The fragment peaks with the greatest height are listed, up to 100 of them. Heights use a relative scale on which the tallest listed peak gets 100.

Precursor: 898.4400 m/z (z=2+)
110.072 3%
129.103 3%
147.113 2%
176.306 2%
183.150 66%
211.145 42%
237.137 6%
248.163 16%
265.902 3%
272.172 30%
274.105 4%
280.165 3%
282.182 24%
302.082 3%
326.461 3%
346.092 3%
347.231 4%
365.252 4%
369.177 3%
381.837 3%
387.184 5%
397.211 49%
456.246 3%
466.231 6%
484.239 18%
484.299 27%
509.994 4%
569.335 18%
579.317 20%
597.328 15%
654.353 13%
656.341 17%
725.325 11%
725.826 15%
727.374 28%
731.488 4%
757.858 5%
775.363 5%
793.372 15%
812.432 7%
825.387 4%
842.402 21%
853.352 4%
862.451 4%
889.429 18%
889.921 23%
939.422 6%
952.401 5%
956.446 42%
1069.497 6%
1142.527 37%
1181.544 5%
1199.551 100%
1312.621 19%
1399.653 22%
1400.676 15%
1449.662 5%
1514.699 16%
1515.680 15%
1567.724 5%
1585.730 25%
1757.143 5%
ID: PIADSLGWNDAGDHVTK 99%
Molecular formula: C78H118N22O27
Protein: Glutamyl aminopeptidase (ENPEP, Q07075)
Species: Homo sapiens
Observed mass: 1794.865 Da
Peaks accounted for: 110.072: imm(H) | 129.103: y1-H2O | 147.113: y1 | 183.150: a2 | 211.145: b2 | 237.137: int. HV | 248.163: y2 | 274.105: int. ADS | 282.182: b3 | 347.231: y3 | 397.211: b4 | 456.246: a5 | 466.231: b5-H2O | 484.239: b5 | 484.299: y4 | 569.335: a6 | 579.317: b6-H2O | 597.328: b6 | 654.353: b7 | 656.341: y6 | 725.325: b14++ | 725.826: b14++ M+1 | 727.374: y7 | 757.858: y14++ | 793.372: y15++ | 825.387: b16++ | 842.402: y8 | 889.429: precursor-H2O++ | 889.921: precursor-NH3++ | 939.422: y9-NH3 | 956.446: y9 | 1069.497: b10 | 1142.527: y10 | 1181.544: y11-H2O | 1199.551: y11 | 1312.621: y12 | 1399.653: y13 | 1449.662: b14 | 1514.699: y14 | 1567.724: y15-H2O | 1585.730: y15

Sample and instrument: Species sampled: Homo sapiens. Enzyme: trypsin. Precursors were fragmented using HCD.